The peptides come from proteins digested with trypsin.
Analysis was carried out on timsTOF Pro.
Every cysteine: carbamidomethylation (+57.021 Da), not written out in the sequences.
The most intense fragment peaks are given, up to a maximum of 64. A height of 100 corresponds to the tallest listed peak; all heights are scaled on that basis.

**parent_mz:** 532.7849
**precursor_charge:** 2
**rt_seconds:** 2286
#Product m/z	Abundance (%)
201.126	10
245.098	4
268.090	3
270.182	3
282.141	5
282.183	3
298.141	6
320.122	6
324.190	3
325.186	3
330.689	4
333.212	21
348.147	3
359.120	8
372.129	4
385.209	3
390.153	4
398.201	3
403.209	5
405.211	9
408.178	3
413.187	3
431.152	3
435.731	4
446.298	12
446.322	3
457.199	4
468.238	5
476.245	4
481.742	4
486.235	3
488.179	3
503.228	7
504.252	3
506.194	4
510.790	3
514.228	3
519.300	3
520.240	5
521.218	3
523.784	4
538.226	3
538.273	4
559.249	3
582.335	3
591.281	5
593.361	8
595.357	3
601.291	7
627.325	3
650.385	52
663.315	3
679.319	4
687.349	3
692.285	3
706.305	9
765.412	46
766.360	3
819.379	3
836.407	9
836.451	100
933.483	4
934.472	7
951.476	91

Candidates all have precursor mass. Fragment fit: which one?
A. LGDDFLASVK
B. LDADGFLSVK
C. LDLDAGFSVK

B fits best.

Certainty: 99%
Peak labels: 201.126 = a2 | 282.141 = b3-18 | 320.122 = internal DGF | 333.212 = y3 | 359.120 = internal DADG | 405.211 = internal GFLS | 446.298 = y4 | 476.245 = y9^2+ | 523.784 = p-18^2+ | 593.361 = y5 | 650.385 = y6 | 765.412 = y7 | 819.379 = b8 | 836.451 = y8 | 951.476 = y9